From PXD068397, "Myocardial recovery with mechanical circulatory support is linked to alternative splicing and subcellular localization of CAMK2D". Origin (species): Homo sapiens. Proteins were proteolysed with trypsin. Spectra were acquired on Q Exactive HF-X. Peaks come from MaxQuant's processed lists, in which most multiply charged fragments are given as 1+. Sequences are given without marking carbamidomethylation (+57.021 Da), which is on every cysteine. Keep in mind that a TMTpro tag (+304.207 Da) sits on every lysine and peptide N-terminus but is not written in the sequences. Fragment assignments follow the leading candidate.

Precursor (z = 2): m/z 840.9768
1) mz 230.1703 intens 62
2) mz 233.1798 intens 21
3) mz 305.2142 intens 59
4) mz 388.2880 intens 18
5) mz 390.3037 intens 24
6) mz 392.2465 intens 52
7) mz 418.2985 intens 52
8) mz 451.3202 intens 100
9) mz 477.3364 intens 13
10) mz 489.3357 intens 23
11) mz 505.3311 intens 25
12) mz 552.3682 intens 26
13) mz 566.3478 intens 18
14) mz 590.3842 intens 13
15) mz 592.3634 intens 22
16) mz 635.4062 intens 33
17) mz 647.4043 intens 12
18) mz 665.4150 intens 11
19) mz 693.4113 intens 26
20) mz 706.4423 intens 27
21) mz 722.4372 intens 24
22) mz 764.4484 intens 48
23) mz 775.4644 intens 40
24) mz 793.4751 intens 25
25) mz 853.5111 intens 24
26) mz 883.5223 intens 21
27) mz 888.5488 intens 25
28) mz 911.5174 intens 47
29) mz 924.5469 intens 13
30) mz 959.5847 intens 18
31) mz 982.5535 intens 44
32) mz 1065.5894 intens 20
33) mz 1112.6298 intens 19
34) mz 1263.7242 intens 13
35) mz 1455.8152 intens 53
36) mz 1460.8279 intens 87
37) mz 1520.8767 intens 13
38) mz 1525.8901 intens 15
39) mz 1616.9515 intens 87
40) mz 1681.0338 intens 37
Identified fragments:
y1 +K: 451.32
y2 +T: 552.37
b1 +S: 392.25
b2 +I: 505.33
b3 +S: 592.36
b4 +T: 693.41
b5 +A: 764.45
b6 +F: 911.52
b7 +A: 982.55
y3-CH4SO: 635.41
y4-CH4SO: 706.44
y5-CH4SO: 853.51
y6-CH4SO: 924.55
y8-CH4SO: 1112.63
b8-CH4SO: 1065.59
a2: 477.34
a4: 665.42
a6: 883.52
whole tag: 305.21
Putative peptide: SISTAFAM[Oxidation]TK
Probability: 99%
PTMs: oxidation on M8 | Elemental formula: C62[13C]14H127N13[15N]4O22S | Observed mass: 1679.939 Da | Termini: one end was not made by the enzyme